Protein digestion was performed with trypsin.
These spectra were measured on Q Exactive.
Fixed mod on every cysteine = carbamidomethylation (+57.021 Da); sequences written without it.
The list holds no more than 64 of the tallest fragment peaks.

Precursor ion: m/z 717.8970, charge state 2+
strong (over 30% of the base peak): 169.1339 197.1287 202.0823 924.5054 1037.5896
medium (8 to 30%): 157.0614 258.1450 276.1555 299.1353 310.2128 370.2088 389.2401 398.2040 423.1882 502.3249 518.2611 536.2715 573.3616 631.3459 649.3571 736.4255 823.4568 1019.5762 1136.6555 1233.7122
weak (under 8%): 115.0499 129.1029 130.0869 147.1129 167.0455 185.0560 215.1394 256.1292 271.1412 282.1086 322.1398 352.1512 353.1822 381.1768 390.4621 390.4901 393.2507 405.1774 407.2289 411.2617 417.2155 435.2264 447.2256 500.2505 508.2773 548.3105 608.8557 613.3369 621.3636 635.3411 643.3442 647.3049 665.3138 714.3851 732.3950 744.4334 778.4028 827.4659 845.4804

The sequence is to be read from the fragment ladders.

The precursor m/z of 717.8970 at charge 2+ translates to a neutral mass of 1433.779 Da.

y ladder (C-terminus first), start = water + proton (19.018):
y1 147.1129: +128.0951 = K
y2 276.1555: +129.0426 = E
y3 389.2401: +113.0846 = L/I
y4 502.3249: +113.0848 = L/I
y5 573.3616: +71.0367 = A
y6 736.4255: +163.0639 = Y
y7 823.4568: +87.0313 = S
y8 924.5054: +101.0486 = T
y9 1037.5896: +113.0842 = L/I
y10 1136.6555: +99.0659 = V
y11 1233.7122: +97.0567 = P
How far from the last y ion to MH+? 201.07 = a gap consistent with N + S

Series: b; read from: N-terminus; start: a proton (1.007):
b2 202.0823: +201.0750 = a gap consistent with N + S
b3 299.1353: +97.0530 = P
b4 398.2040: +99.0687 = V

So far the sequence reads (201.0750 Da)PVLTSYALLEK, with masses in place of the unread parts. I and L are not distinguished.

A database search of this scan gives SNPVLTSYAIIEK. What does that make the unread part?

The gap of 201.0750 is SN, calculated 201.075.
The peptide's calculated mass is 1433.777 Da.

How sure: 99%
Marked peaks: 147.1129 y1, 276.1555 y2, 389.2401 y3, 502.3249 y4, 573.3616 y5, 736.4255 y6, 823.4568 y7, 924.5054 y8, 1037.5896 y9, 1136.6555 y10, 1233.7122 y11, 202.0823 b2, 299.1353 b3, 398.2040 b4, 129.1029 y1-H2O, 130.0869 y1-NH3, 258.1450 y2-H2O, 1019.5762 y9-H2O, 185.0560 b2-NH3, 282.1086 b3-NH3, 381.1768 b4-NH3, 271.1412 a3, 370.2088 a4, 169.1339 PV-CO internal, 197.1287 PV internal, 215.1394 LT internal, 310.2128 PVL internal, 322.1398 SYA internal, 352.1512 TSY internal, 411.2617 PVLT internal, 423.1882 TSYA internal, 435.2264 SYAI internal